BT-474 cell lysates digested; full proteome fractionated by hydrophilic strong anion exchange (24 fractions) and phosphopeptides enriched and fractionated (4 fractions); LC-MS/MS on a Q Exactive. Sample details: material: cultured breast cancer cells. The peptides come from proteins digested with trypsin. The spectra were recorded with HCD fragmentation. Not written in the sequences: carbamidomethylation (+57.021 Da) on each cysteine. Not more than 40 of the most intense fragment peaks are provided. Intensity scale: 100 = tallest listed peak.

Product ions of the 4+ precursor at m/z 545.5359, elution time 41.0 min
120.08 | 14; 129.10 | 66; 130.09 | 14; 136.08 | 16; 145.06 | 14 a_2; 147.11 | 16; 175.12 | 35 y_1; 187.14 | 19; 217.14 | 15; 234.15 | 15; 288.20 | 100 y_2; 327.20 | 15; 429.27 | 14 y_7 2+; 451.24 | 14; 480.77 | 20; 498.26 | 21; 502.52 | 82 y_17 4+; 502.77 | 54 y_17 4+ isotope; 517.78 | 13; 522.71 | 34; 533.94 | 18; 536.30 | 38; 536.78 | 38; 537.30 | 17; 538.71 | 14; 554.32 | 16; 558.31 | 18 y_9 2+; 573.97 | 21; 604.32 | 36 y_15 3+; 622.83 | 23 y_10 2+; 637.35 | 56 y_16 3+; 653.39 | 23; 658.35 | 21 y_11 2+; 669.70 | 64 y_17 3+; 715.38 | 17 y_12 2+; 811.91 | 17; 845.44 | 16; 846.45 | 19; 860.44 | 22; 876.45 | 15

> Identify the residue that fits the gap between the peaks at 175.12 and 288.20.
Taking the difference yields 113.08, in agreement with leucine or isoleucine (L/I), residue mass 113.08.

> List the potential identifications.
DGPVRPQNAEEEKRGLDLR
Reliability: 0.99